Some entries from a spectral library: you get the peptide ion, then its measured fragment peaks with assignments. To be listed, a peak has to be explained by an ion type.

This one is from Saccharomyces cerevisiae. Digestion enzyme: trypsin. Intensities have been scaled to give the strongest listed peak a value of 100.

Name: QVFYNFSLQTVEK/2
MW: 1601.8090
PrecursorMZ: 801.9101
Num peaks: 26
200.138 17 a2
211.105 12 b2-NH3
357.190 47 b3-H2O
358.175 30 b3-NH3
375.203 32 b3
375.224 35 y3
425.178 24 int(FYN)
476.269 51 y4
512.220 12 int(YNFS)
520.258 22 b4-H2O
521.241 12 b4-NH3
538.266 43 b4
572.244 10 int(FYNF)
586.317 20 y5-H2O
587.304 19 y5-NH3
604.330 71 y5
614.814 38 y10²⁺
635.278 12 b5-NH3
688.351 12 y11²⁺
717.412 44 y6
782.350 67 b6-NH3
799.369 12 b6
868.384 30 b7-H2O
951.511 100 y8
1065.551 30 y9
1228.621 14 b10
Match probability: 99%

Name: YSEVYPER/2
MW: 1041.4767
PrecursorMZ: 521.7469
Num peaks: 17
223.107 13 a2
251.104 4 b2
360.194 3 int(VYP)
362.132 24 b3-H2O
380.147 18 b3
384.186 16 y3-NH3
390.162 4 int(YPE)
401.213 58 y3
479.211 19 b4
564.274 100 y4
642.267 8 b5
645.338 4 y5-H2O
663.343 88 y5
774.376 5 y6-H2O
792.383 81 y6
879.417 58 y7
1042.482 29 precursor
Match probability: 99%

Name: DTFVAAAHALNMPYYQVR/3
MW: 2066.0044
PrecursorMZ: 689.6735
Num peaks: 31
318.177 3 int(FVA)
346.139 30 b3-H2O
351.174 5 int(AAAH)
364.147 8 b3
398.187 3 b8-H2O²⁺
402.245 3 y3
435.223 4 a4
463.214 11 b4
464.225 5 b4 isotope
499.254 5 b10²⁺
547.273 8 b11-H2O²⁺
552.243 2 int(PYYQ)
565.309 14 y4
696.351 4 y11²⁺
696.845 7 y11²⁺ isotope
728.372 21 y5
731.854 5 y12²⁺
802.884 8 y14²⁺
825.423 100 y6
866.407 2 b9-H2O
884.425 3 b9
885.435 3 b9 isotope
956.458 8 y7
997.515 3 b10
1111.547 13 b11
1183.597 4 y9
1533.760 14 y13
1587.781 5 y14-NH3
1604.795 67 y14
1703.866 54 y15
1850.935 34 y16
Match probability: 99%